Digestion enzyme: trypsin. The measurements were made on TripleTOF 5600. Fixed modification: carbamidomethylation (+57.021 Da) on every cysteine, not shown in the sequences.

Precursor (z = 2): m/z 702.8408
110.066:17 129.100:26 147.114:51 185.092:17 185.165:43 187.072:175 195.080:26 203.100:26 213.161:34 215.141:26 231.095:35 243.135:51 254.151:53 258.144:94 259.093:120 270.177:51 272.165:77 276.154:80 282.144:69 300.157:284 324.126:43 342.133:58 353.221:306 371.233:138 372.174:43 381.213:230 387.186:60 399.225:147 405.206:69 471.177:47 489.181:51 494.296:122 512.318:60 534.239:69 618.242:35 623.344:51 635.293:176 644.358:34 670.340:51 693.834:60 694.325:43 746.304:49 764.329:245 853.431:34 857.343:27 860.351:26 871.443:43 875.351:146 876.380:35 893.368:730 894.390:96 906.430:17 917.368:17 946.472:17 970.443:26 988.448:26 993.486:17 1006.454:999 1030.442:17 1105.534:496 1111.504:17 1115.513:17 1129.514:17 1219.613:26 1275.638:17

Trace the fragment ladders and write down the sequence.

Given a precursor m/z of 702.8408 and a charge of 2+, the neutral mass equals 1403.667 Da.

y ladder from the C-terminus, baseline water + proton = 19.018:
y1 147.114: +128.096 = K
y2 276.154: +129.040 = E
y3 405.206: +129.052 = E
y4 534.239: +129.033 = E
y5 635.293: +101.054 = T
y6 764.329: +129.036 = E
y7 893.368: +129.039 = E
y8 1006.454: +113.086 = L/I
y9 1105.534: +99.080 = V
y11 1275.638: +170.104 = possibly A + V, or G + L/I (order not shown)
MH+ minus the last y ion: 129.04 = E

b series, read from the N-terminus, starting from a proton (1.007):
b ion 187.072: +186.065 = possibly W, or A + D, or E + G (order not shown)
b ion 300.157: +113.085 = L/I
b ion 399.225: +99.068 = V
b ion 871.443: +472.218 = an unresolved gap
b ion 1129.514: +258.071 = possibly E + E
Subtract the last b ion from the whole peptide (MH+, less water): 257.15 = possibly E + K, or R + T (order not shown)

Joining the ladders at b 187.072 and y 1275.638: 57.03 = G

The matched peptide reads EGLVLEETEEEK and has a calculated mass of 1403.667 Da. These steps cannot tell L from I.

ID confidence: 99%
Annotated peaks: 147.114 is y_1 | 276.154 is y_2 | 405.206 is y_3 | 534.239 is y_4 | 635.293 is y_5 | 764.329 is y_6 | 893.368 is y_7 | 1006.454 is y_8 | 1105.534 is y_9 | 1275.638 is y_11 | 187.072 is b_2 | 300.157 is b_3 | 399.225 is b_4 | 871.443 is b_8 | 1129.514 is b_10 | 258.144 is y_2-H2O | 387.186 is y_3-H2O | 875.351 is y_7-H2O | 988.448 is y_8-H2O | 282.144 is b_3-H2O | 381.213 is b_4-H2O | 494.296 is b_5-H2O | 623.344 is b_6-H2O | 853.431 is b_8-H2O | 1111.504 is b_10-H2O | 272.165 is a_3 | 371.233 is a_4 | 693.834 is precursor-H2O 2+ | 694.325 is precursor-NH3 2+ | 185.165 is internal LV-CO | 213.161 is internal LV | 215.141 is internal LE-CO | 243.135 is internal LE | 259.093 is internal EE | 489.181 is internal EETE